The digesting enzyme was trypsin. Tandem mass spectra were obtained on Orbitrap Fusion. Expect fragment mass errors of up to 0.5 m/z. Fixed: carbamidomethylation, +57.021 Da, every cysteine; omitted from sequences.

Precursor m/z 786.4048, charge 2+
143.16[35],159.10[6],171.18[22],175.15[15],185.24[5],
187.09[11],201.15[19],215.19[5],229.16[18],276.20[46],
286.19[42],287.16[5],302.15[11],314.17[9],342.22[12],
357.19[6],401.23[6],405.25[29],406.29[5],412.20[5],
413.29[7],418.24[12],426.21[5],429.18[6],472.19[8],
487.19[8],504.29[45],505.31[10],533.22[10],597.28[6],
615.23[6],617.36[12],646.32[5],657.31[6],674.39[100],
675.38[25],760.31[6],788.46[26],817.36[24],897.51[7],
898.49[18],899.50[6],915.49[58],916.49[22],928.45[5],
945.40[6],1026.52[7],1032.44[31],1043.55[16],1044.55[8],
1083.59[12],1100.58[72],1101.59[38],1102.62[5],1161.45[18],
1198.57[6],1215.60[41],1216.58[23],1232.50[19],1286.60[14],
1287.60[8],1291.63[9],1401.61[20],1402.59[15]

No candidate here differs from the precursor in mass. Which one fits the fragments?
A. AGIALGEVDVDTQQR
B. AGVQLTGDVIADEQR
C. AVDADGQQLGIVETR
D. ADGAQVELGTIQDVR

AVDADGQQLGIVETR, option C. Matched b and y ion counts: 2 for A, 3 for B, 18 for C and 3 for D.

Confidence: 99%
Ions assigned: 143.16 is a2, 171.18 is b2, 175.15 is y1, 276.20 is y2, 286.19 is b3, 357.19 is b4, 405.25 is y3, 406.29 is y3 13C, 472.19 is b5, 487.19 is y4-NH3, 504.29 is y4, 505.31 is y4 13C, 617.36 is y5, 657.31 is b7, 674.39 is y6, 675.38 is y6 13C, 897.51 is y8-H2O, 898.49 is b9 or y8-NH3, 915.49 is y8, 916.49 is y8 13C, 1026.52 is y9-NH3, 1043.55 is y9, 1044.55 is y9 13C, 1083.59 is y10-NH3, 1100.58 is y10, 1101.59 is y10 13C, 1198.57 is y11-NH3, 1215.60 is y11, 1216.58 is y11 13C, 1286.60 is y12, 1287.60 is y12 13C, 1401.61 is y13, 1402.59 is y13 13C